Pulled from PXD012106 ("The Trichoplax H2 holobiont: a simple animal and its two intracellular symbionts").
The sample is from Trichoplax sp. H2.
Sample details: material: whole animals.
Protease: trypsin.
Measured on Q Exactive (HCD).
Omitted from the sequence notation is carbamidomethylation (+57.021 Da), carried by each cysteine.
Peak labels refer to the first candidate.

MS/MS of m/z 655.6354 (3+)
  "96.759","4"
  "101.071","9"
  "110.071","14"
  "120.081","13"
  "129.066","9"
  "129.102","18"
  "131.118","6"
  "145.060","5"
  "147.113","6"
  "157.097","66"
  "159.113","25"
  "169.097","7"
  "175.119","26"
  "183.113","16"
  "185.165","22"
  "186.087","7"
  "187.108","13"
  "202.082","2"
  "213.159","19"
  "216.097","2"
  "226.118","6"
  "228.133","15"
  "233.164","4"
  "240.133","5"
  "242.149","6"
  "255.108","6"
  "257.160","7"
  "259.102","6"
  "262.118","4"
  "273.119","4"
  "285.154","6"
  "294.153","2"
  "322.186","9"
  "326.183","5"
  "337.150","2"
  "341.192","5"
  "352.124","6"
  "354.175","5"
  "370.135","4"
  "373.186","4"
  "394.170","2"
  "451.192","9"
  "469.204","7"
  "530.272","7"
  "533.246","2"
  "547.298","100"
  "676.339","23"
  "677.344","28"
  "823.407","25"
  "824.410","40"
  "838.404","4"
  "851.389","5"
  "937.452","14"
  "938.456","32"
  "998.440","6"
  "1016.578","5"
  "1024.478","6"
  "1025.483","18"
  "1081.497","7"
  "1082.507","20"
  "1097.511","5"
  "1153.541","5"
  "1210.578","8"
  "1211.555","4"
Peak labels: 101.071 is Q immonium; 110.071 is H immonium; 129.102 is y1-H2O; 147.113 is y1; 159.113 is a2; 169.097 is b2-H2O; 187.108 is b2; 851.389 is y8; 1097.511 is b10-NH3
Sequences that fit:
1. SVLQDSPSYHWTSDGTGK, probability 60%
Apparently also in the isolation window: VGAGSNFEPQFR, charge 2, m/z 654.82; its peaks: 157.097 is b2; 175.119 is y1; 228.133 is b3; 285.154 is b4; 322.186 is y2; 547.298 is y4; 676.339 is y5; 823.407 is y6; 937.452 is y7; 1024.478 is y8